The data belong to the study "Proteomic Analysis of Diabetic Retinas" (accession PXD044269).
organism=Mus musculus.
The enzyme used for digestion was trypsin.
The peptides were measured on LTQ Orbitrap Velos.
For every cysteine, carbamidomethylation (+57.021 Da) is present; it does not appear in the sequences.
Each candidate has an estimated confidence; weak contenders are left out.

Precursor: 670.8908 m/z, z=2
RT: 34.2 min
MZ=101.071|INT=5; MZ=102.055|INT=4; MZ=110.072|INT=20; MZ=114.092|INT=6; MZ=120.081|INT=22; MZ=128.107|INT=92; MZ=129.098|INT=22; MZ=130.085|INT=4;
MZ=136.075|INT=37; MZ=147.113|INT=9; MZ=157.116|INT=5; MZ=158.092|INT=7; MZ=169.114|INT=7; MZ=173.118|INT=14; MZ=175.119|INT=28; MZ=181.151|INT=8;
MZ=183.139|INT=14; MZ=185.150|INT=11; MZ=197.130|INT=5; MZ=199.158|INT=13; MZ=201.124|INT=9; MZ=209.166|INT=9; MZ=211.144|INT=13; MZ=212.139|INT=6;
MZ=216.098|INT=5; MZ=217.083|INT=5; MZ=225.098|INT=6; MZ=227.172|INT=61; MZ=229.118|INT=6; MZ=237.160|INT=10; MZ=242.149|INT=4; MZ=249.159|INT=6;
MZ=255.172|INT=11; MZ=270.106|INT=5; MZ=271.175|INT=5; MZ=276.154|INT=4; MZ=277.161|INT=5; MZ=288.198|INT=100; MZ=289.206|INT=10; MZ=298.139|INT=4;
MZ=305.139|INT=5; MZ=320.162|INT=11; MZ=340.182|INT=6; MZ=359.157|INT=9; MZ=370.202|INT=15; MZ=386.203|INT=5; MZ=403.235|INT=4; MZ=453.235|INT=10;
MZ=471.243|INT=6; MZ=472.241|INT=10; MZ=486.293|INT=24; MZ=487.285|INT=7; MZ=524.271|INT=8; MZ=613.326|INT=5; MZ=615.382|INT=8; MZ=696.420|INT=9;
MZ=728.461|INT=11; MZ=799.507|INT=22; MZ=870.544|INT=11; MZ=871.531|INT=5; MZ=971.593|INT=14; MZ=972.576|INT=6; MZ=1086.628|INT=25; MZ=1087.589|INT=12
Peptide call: (+42.01)-LVDTAALIVDLR (85%)
Mods: acetylation on the N-terminus | Chemical formula: C60H105N15O19 | Calculated mass: 1339.7711 Da | Error: -3.0 ppm | Matched intensity: 59% | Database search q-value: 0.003 | Source protein: Retinol-binding protein 3 (Rbp3, P49194) | Position in protein: 770-781 | Taxon: Mus musculus
Labelled peaks: y2 at 288.198, a1 at 128.107, a2 at 227.172, y1 at 175.119, y10 at 1086.628, y9++ at 486.293, y7 at 799.507, b3 at 370.202, y9 at 971.593, y8 at 870.544, y6 at 728.461, b2 at 255.172, b2-H2O at 237.160, b4-H2O at 453.235, int(DL-CO) at 201.124, int(DTAA) at 359.157, y5 at 615.382, b5-H2O at 524.271, y1-NH3 at 158.092, int(DL) at 229.118, b4 at 471.243, int(DT) at 217.083, y2-NH3 at 271.175, b6 at 613.326, y3-NH3 at 386.203, y3 at 403.235